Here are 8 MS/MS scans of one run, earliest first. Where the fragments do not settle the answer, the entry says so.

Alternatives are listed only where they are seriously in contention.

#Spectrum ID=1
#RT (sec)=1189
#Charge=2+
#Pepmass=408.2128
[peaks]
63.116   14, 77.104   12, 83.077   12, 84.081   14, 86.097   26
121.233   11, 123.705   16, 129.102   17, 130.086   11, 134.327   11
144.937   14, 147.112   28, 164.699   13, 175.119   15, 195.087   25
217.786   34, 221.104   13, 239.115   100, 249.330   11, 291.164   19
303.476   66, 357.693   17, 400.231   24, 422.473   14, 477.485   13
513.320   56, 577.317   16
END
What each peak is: none
Possible peptides: unknown
Neutral mass: 814.411 Da

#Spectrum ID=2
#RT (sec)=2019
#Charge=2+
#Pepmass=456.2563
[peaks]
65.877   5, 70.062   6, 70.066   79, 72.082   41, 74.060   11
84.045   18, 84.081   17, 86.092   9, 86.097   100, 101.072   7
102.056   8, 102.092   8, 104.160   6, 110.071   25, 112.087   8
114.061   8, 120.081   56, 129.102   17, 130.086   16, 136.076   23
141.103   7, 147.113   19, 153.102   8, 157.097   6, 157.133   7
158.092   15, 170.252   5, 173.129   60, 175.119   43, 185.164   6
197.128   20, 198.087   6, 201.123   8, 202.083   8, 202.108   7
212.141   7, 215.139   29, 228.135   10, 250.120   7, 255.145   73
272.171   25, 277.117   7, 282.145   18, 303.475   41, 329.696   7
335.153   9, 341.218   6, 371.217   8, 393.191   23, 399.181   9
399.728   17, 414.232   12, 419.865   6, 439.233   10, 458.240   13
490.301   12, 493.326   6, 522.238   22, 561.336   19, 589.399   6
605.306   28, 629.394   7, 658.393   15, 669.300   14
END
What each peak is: none
Possible peptides: unidentified
Neutral mass: 910.498 Da

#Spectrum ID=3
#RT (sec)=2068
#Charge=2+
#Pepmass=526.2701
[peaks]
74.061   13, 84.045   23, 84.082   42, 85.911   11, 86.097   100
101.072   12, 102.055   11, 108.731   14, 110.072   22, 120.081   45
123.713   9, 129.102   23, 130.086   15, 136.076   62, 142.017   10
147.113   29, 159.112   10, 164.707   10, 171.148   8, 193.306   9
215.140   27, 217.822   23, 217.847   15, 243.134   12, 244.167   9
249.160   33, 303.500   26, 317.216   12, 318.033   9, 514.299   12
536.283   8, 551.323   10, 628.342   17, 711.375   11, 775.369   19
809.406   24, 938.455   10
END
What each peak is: {"y1+": 147.113, "y4+": 551.323, "y6+": 809.406, "y7+": 938.455, "b2+": 243.134, "y1-H2O+": 129.102, "y1-NH3+": 130.086, "a2+": 215.140, "Imm-E-H2O": 84.045, "Imm-K-NH3": 84.082, "Imm-L/I": 86.097, "Imm-Q": 101.072, "Imm-E": 102.055, "Imm-Y": 136.076}
Possible peptides: {"LEEEYQLK": "75%"}
Neutral mass: 1050.526 Da

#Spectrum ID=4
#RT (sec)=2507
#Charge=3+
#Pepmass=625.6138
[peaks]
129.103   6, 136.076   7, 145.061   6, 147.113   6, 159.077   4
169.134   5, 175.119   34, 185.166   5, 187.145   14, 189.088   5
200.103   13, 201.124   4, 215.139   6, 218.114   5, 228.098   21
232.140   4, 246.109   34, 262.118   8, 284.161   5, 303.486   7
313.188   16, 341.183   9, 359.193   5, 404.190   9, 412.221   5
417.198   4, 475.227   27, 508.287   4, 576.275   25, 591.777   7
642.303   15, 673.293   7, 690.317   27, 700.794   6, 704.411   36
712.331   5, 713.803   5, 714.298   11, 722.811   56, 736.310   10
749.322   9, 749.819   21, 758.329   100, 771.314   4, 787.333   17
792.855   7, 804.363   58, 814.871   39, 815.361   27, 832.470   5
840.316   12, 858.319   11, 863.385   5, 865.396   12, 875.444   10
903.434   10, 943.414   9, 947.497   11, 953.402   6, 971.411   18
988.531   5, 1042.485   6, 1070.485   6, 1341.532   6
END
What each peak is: none
Possible peptides: none found
Neutral mass: 1873.820 Da

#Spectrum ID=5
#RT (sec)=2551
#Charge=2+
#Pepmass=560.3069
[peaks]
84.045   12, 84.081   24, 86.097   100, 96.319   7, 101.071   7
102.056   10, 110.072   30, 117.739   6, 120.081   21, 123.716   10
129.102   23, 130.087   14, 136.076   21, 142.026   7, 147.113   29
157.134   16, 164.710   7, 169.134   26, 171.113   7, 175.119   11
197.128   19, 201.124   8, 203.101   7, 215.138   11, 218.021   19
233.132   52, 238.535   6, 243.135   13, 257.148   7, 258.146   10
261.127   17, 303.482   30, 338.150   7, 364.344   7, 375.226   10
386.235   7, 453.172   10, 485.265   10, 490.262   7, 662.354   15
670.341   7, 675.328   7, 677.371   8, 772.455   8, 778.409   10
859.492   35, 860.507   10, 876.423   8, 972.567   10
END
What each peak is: {"y1+": 147.113, "y3+": 375.226, "y7+": 772.455, "y8+": 859.492, "y9+": 972.567, "b2+": 261.127, "y1-H2O+": 129.102, "y1-NH3+": 130.087, "y2-H2O+": 258.146, "b2-CH4SO+": 197.128, "a2+": 233.132, "Imm-E-H2O": 84.045, "Imm-K-NH3": 84.081, "Imm-L/I": 86.097, "Imm-E": 102.056}
Possible peptides: {"M[Oxidation]LSGLNIVEK": "80%"}
Neutral mass: 1118.599 Da

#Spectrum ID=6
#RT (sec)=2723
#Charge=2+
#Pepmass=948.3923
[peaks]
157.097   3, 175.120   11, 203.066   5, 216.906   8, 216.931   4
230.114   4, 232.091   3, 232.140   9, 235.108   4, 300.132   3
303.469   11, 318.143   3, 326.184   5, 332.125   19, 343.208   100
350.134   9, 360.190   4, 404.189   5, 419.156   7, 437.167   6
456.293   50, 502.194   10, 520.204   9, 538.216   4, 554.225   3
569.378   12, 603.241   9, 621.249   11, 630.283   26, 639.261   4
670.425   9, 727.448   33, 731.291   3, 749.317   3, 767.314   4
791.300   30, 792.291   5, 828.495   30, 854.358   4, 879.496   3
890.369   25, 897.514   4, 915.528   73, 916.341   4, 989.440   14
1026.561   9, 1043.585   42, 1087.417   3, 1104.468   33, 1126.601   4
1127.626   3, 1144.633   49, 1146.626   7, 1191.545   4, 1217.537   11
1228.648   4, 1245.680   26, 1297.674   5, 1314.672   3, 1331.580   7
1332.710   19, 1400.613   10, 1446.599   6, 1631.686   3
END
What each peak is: none
Possible peptides: no confident match
Neutral mass: 1894.770 Da

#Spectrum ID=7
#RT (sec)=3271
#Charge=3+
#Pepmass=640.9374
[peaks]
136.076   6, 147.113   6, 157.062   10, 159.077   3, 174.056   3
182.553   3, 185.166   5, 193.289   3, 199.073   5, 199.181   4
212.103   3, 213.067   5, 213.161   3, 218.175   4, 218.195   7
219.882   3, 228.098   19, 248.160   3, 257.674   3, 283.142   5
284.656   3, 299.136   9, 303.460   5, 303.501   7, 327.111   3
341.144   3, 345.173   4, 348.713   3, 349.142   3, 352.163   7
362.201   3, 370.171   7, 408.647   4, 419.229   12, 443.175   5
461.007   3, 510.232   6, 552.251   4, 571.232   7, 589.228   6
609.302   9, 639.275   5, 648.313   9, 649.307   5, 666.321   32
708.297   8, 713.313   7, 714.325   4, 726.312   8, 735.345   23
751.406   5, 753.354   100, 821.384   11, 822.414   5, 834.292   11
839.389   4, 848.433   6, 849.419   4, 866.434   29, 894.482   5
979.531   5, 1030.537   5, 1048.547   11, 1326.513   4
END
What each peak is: none
Possible peptides: unassigned
Neutral mass: 1919.790 Da

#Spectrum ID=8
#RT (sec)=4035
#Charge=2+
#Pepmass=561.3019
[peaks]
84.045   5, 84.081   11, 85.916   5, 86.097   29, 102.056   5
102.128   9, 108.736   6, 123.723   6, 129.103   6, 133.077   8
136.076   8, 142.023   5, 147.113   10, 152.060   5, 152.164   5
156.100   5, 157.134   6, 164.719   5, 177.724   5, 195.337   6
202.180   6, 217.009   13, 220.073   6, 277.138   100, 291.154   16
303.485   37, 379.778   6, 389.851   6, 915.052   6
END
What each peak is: none
Possible peptides: not identified
Neutral mass: 1120.589 Da

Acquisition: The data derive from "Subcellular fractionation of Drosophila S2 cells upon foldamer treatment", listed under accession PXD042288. Species sampled: Drosophila melanogaster. Experimental condition: material: cultured cells; medium: Schneider's Drosophila medium; time: 48 h. Peptides were produced with trypsin as the protease. The spectra come from Q Exactive HF, and fragmentation was by HCD.